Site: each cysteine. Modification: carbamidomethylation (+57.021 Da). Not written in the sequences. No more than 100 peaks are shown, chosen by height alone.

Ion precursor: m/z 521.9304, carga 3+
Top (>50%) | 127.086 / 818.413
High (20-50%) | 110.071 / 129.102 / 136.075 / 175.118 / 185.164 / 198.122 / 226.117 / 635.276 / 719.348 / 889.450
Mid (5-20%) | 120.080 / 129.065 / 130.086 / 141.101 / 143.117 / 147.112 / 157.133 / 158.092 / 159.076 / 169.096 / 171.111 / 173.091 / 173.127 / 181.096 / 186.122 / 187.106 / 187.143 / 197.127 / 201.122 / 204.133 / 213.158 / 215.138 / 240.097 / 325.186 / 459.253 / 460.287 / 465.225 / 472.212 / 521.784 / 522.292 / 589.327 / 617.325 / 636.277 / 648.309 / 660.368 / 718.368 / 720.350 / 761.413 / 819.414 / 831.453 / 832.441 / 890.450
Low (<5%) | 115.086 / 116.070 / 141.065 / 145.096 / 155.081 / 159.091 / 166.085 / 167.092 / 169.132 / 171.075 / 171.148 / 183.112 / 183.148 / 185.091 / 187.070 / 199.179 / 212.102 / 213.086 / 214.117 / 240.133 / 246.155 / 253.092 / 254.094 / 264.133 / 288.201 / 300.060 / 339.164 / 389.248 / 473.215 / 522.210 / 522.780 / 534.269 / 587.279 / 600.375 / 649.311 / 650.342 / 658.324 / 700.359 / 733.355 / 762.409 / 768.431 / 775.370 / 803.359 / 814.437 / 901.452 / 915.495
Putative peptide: AREDYPATAEATLR (confident, 99%)
Modifications: none
Chemical formula: C66H106N20O24
Mass error: +0.3 ppm
Explained intensity: 18%
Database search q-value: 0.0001
Observed mass: 1562.769 Da
Order taken from the database: A1-D4
Peak labels:
| m/z | ion |
|---|---|
| 175.118 | y1 |
| 136.075 | Y immonium |
| 635.276 | b5 |
| 472.212 | b4 |
| 589.327 | y5 |
| 460.287 | y4 |
| 660.368 | y6 |
| 761.413 | y7 |
| 636.277 | b5+i |
| 186.122 | y3-H2O^2 |
| 158.092 | y1-NH3 |
| 832.441 | y8 |
| 803.359 | b7 |
| 814.437 | y8-H2O |
| 288.201 | y2 |
| 389.248 | y3 |
| 762.409 | y7+i |
| 473.215 | b4+i |
| 775.370 | a7 |

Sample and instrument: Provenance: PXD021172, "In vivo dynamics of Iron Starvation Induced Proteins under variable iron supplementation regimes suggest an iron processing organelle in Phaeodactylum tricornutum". Organism: Phaeodactylum tricornutum. The sample: material: cells. Proteins were cut into peptides with trypsin. Acquisition was done on Q Exactive Plus.